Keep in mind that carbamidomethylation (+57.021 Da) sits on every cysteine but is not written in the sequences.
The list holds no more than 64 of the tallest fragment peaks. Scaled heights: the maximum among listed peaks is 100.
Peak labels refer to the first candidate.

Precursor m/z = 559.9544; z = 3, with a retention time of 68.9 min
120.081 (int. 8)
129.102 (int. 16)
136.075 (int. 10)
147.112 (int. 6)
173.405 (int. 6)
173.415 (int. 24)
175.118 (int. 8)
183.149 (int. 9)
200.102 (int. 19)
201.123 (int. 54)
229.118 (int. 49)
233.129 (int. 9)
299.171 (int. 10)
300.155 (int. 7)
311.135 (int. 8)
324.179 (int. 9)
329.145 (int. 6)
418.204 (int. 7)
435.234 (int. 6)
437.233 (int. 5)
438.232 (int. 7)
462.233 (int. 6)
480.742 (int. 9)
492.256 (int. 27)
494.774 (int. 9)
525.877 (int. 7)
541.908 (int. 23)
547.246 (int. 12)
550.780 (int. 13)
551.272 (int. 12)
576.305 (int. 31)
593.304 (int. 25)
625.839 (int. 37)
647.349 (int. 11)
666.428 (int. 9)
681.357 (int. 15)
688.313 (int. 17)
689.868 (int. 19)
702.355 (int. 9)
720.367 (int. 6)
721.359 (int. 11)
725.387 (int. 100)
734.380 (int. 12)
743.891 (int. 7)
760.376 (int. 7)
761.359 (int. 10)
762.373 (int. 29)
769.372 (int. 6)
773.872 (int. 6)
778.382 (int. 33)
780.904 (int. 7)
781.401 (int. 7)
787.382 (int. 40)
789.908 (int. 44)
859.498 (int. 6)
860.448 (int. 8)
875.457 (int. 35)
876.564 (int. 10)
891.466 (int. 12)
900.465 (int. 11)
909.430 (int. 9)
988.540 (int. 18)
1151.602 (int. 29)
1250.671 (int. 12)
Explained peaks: 175.12 = y1 +R; 435.23 = y3 +PY; 492.26 = y4 +G; 593.30 = y5 +T; 721.36 = y6 +Q; 778.38 = y7 +G; 891.47 = y8 +L; 688.31 = b6; 787.38 = b7 +V; 900.47 = b8 +L; 418.20 = y3-NH3; 760.38 = y7-H2O; 761.36 = y7-NH3; 437.23 = y8-H2O++; 769.37 = b7-H2O; 299.17 = internal-LGQ; 136.08 = Imm-Y
First choice: KEIDDSVLGQTGPYR
How sure: near certain, 99%
Close rivals: nothing close
Chemical formula: C72H116N20O26 | Theoretical neutral mass: 1676.8370 Da | Mass error: +2.6 ppm | Intensity explained: 23% | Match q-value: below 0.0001 | Precursor neutral mass: 1676.841 Da | Order not fixed by the main ion series: K1-S6, P13-Y14
Looks chimeric with: VEAQVYILSKEEGGR [z=3] - 229.12 = b2; 300.16 = b3; 547.25 = y5; 762.37 = y7; 875.46 = y8; 988.54 = y9; 1151.60 = y10; 1250.67 = y11

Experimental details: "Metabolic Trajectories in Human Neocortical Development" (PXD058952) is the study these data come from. The sample was taken from Homo sapiens. Digestion protease: trypsin. Which instrument and fragmentation? Orbitrap Fusion and HCD.